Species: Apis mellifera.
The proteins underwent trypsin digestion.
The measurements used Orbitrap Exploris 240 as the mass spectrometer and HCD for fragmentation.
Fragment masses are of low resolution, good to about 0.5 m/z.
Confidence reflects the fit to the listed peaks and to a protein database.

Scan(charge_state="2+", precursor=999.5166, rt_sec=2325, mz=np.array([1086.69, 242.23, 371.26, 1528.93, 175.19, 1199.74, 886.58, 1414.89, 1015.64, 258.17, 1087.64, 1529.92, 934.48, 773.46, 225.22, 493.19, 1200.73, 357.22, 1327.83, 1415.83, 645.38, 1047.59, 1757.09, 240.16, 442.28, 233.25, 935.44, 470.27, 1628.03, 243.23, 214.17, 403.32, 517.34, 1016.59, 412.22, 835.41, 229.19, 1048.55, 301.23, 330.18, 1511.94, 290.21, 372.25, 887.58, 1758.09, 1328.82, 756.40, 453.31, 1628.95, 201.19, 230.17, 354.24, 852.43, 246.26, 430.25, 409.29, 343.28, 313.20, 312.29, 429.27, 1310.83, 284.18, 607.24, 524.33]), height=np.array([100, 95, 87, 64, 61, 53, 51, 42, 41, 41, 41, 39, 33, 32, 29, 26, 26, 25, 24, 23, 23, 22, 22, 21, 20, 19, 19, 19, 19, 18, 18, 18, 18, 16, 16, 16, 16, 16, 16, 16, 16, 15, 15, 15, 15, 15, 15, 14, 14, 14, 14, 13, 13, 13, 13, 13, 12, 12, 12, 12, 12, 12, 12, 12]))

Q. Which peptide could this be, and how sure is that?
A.
1. IQEVNSQIAELQQNLDR 99%

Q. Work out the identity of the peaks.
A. [(175.19, "y1"), (214.17, "a2"), (225.22, "b2-NH3"), (242.23, "b2"), (290.21, "y2"), (343.28, "a3"), (354.24, "b3-NH3"), (371.26, "b3"), (372.25, "b3 isotope"), (403.32, "y3"), (442.28, "a4"), (453.31, "b4-NH3"), (470.27, "b4"), (517.34, "y4"), (645.38, "y5"), (773.46, "y6"), (886.58, "y7"), (887.58, "y7 isotope"), (1015.64, "y8"), (1016.59, "y8 isotope"), (1086.69, "y9"), (1087.64, "y9 isotope"), (1199.74, "y10"), (1200.73, "y10 isotope"), (1310.83, "y11-NH3"), (1327.83, "y11"), (1328.82, "y11 isotope"), (1414.89, "y12"), (1415.83, "y12 isotope"), (1511.94, "y13-NH3"), (1528.93, "y13"), (1529.92, "y13 isotope"), (1628.03, "y14"), (1628.95, "y14 isotope"), (1757.09, "y15"), (1758.09, "y15 isotope")]

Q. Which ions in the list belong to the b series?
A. b2, b3 and b4.